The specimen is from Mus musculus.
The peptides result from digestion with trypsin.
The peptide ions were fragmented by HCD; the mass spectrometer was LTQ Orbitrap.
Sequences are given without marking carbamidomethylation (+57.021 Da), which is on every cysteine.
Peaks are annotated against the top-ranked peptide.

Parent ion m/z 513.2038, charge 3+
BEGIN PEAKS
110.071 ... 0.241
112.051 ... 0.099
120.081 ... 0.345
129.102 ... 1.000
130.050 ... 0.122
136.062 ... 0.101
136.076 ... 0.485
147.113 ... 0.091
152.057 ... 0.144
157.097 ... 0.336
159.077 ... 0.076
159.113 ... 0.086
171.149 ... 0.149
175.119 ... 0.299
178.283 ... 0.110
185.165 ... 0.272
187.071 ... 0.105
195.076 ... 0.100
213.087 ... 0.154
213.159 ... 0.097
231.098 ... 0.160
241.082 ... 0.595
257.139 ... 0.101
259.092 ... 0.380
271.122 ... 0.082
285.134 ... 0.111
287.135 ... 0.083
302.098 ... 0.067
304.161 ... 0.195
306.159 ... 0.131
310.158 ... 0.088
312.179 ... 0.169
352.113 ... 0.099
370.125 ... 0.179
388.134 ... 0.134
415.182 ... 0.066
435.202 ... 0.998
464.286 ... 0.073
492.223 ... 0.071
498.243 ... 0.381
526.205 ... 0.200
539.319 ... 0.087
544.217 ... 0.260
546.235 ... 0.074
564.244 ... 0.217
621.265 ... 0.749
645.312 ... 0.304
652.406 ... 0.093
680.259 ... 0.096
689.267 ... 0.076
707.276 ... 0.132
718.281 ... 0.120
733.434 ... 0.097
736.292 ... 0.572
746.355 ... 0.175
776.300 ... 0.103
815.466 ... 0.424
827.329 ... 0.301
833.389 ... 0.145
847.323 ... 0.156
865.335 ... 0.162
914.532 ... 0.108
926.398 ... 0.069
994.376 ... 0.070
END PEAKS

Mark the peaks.
y2 +RE 304.161, y3 +M 435.202, y4 +E 564.244, y5 +G 621.265, y6 +D 736.292, y7 +E 865.335, y8 +E 994.376, b2 +GV 157.097, b4 +EE 415.182, y1-H2O 130.050, y2-NH3 287.135, y4-H2O 546.235, y6-H2O 718.281, y7-H2O 847.323, a2 129.102, int. GE-CO 159.077, int. GE 187.071, int. EE-CO 231.098, int. EE-H2O 241.082, int. EE 259.092, int. EDG 302.098, int. EEE-H2O 370.125, int. EEE 388.134

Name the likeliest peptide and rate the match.
GVEEEEEDGEMRE
Reliability: 0.99
Next best: none
Probably co-isolated: HFDGSYSTFGEHR (3+), giving y1 175.119, b2 285.134, y2 312.179, y4 498.243, b5 544.217, y5 645.312, b6 707.276, y6 746.355, y7 833.389